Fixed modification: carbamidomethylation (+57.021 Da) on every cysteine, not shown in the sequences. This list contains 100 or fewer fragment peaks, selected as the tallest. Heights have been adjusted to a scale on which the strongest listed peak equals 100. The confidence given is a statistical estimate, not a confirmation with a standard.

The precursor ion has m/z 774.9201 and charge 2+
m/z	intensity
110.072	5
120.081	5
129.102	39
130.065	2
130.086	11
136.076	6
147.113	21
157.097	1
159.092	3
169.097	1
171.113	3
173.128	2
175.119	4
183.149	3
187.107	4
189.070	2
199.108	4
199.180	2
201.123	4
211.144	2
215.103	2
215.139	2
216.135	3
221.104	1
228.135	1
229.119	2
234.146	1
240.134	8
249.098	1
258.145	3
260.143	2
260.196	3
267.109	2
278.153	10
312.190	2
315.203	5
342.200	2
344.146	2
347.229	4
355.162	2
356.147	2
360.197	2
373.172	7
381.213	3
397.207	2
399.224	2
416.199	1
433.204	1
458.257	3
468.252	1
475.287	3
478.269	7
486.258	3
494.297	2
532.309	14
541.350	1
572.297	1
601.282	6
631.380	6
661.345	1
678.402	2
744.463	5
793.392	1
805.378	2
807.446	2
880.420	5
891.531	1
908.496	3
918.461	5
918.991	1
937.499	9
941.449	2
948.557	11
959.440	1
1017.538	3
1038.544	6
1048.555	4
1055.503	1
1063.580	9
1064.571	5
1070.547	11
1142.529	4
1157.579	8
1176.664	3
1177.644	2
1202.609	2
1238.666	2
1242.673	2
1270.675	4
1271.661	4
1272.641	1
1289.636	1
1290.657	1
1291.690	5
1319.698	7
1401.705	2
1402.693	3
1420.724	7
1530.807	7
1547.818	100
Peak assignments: imm. F = 120.081; y1-18 = 129.102; y1-17 = 130.086; y1 = 147.113; b2-18 = 240.134; b2 = 258.145; y2 = 260.196; internal-DID = 344.146; y3 = 347.229; b3-18 = 355.162; b3-17 = 356.147; b3 = 373.172; y5-17 = 458.257; b4-18 = 468.252; y5 = 475.287; b4 = 486.258; y6 = 532.309; b5 = 601.282; y7 = 631.380; y8 = 744.463; b7 = 805.378; y9 = 891.531; b8 = 918.461; y10 = 948.557; b9 = 1017.538; y11 = 1063.580; y12 = 1176.664; b12 = 1202.609; b13 = 1289.636; y13 = 1291.690; y14 = 1420.724
Proposed sequence: KEDIDGFLVGGASLK (99%)
Modifications: none
Molecular formula: C69H113N17O23
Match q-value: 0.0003
Source protein: Triosephosphate isomerase (LOC100829343, I1IS83)
Stretches of unproven order: G11-A12

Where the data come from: Species of origin: Brachypodium distachyon. The sample: material: leaf; health: healthy; extract: co-immunoprecipitation eluate, in-gel trypsin digest. Protease used: trypsin. These spectra were measured on Q Exactive HF. Charge deconvolution was applied to those fragments whose charge was readable.